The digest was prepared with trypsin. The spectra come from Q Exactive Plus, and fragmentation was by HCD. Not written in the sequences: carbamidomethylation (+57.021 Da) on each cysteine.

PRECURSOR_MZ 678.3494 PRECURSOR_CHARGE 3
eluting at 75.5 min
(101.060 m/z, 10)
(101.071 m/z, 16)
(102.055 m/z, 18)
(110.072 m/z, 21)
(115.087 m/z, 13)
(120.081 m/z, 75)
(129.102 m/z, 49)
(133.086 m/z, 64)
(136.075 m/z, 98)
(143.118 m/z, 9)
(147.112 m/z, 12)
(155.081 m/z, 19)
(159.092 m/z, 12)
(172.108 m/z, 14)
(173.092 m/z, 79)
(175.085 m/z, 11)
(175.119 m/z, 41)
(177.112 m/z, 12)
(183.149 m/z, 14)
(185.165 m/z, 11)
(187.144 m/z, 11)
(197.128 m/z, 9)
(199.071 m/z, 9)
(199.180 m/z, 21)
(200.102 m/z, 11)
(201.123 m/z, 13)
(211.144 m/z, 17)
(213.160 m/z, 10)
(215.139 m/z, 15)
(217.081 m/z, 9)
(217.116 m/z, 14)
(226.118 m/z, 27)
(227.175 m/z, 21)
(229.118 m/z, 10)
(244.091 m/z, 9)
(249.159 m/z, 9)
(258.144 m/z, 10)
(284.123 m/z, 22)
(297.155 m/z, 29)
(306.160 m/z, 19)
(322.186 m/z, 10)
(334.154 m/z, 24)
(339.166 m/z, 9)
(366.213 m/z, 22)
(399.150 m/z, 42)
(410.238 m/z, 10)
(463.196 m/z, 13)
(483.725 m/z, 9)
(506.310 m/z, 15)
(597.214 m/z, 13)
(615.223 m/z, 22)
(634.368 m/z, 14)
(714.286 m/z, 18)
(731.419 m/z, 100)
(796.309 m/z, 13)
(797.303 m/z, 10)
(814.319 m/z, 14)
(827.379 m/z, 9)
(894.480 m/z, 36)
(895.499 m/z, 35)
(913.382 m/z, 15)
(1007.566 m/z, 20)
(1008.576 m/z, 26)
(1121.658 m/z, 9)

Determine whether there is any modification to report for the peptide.
None to report.

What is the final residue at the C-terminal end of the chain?
The residue is arginine (R).

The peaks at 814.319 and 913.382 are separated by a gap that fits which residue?
The residue mass of valine (V) is 99.068, which matches the gap of 99.063.

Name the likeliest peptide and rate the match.
QAPGEDSEVILYPQAIFR, 99%

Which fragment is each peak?
* 175.119 = y1
* 322.186 = y2
* 506.310 = y4
* 634.368 = y5
* 731.419 = y6
* 366.213 = y6²⁺
* 894.480 = y7
* 1007.566 = y8
* 200.102 = b2
* 297.155 = b3
* 814.319 = b8
* 913.382 = b9
* 796.309 = b8-H2O
* 101.071 = a1
* 172.108 = a2
* 226.118 = internal APG
* 284.123 = internal PGE
* 399.150 = internal PGED
* 410.238 = internal PQAI
* 615.223 = internal PGEDSE
* 102.055 = imm E
* 120.081 = imm F
* 136.075 = imm Y